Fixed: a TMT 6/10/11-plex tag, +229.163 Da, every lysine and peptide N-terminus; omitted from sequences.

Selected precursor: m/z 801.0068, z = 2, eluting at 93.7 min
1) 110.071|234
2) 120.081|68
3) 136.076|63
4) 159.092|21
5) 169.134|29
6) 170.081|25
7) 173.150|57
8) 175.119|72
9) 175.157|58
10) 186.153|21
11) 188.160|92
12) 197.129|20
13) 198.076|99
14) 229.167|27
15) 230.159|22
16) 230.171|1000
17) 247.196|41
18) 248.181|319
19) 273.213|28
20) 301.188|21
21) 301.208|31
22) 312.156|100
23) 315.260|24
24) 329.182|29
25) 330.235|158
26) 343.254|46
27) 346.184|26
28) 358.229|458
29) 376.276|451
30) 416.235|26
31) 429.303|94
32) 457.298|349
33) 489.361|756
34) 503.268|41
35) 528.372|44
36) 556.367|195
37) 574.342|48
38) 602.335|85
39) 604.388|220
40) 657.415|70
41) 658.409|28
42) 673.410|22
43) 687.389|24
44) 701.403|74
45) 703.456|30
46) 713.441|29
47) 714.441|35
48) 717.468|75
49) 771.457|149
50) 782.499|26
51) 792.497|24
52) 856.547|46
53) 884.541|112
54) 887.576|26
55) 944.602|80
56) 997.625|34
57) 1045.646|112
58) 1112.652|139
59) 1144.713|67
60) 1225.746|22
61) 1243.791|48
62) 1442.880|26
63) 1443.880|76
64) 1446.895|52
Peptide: QVVTGGIIDLK
How sure: 99%
Precursor error: +1.6 ppm
Precursor neutral mass: 1599.999 Da
Marked peaks: tag ion 230.171 | int TGGI 329.182 | a1 330.235 | b1 358.229 | y1 376.276 | a2 429.303 | b2 457.298 | y2 489.361 | a3 528.372 | b3 556.367 | y3 604.388 | b4 657.415 | b5 714.441 | y4 717.468 | b6 771.457 | parent-NH3++ 792.497 | a7 856.547 | b7 884.541 | y6 887.576 | y7 944.602 | b8 997.625 | y8 1045.646 | b9 1112.652 | y9 1144.713 | b10 1225.746 | y10 1243.791

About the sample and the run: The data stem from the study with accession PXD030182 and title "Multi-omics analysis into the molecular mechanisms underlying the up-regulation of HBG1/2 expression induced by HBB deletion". Organism of origin: Homo sapiens. Recorded for this sample: strain: HUDEP2; material: cells; mixed conditions: wild type and HBB knockout. Protein digestion was performed with trypsin. The instrument in this experiment was LTQ Orbitrap; ions were fragmented by HCD.